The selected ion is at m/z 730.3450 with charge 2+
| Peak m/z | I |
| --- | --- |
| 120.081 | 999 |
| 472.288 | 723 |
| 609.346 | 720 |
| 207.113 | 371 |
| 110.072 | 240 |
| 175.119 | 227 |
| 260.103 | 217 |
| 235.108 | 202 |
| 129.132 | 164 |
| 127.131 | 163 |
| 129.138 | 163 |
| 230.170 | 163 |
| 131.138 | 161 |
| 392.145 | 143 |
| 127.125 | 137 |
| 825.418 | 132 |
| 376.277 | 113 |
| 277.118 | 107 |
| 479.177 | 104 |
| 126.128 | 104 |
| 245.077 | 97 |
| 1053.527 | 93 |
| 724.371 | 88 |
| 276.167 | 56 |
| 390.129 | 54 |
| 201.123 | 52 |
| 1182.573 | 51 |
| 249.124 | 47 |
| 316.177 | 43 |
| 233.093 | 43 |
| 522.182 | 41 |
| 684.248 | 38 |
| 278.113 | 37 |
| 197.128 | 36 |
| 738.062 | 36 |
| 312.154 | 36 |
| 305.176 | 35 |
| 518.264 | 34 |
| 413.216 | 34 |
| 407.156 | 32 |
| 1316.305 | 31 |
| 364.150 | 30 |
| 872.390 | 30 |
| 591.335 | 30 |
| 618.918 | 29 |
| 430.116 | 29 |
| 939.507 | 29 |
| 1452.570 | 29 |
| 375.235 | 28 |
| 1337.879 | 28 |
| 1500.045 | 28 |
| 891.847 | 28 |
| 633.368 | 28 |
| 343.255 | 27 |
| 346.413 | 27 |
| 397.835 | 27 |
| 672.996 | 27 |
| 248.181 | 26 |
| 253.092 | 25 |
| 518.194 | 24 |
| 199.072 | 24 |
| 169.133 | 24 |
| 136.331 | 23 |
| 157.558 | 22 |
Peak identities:
* 110.072 = imm H
* 120.081 = imm F
* 169.133 = int. PV-CO
* 175.119 = y1
* 197.128 = int. PV
* 201.123 = int. VT
* 245.077 = int. ED
* 249.124 = int. FE-CO
* 253.092 = int. DH
* 260.103 = b2-H2O
* 276.167 = y2
* 277.118 = int. FE
* 278.113 = b2
* 375.235 = y3
* 392.145 = int. FED
* 407.156 = b3
* 413.216 = y7 2+
* 472.288 = y4
* 518.264 = y9-H2O 2+
* 522.182 = b4
* 591.335 = y5-H2O
* 609.346 = y5
* 724.371 = y6
* 825.418 = y7
* 1053.527 = y9
* 1182.573 = y10
Peptide candidates:
1. (+43.01)-SFEDLTDHPVTR - near certain, 99%
Precursor error: +1.0 ppm; Share of listed intensity explained: 62%; Cleavages seen: 10 of 11; Species: Homo sapiens; Order not fixed by the main ion series: S1-F2

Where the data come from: This sample is of Homo sapiens origin. FASP tryptic digestion, TMT-10plex labelling, pooled and separated by HiRIEF isoelectric focusing (IPG strips), fractions run on nano C18 LC with Q Exactive, HCD MS/MS top 5. Proteins were proteolysed with trypsin. Fragment ions were generated by HCD.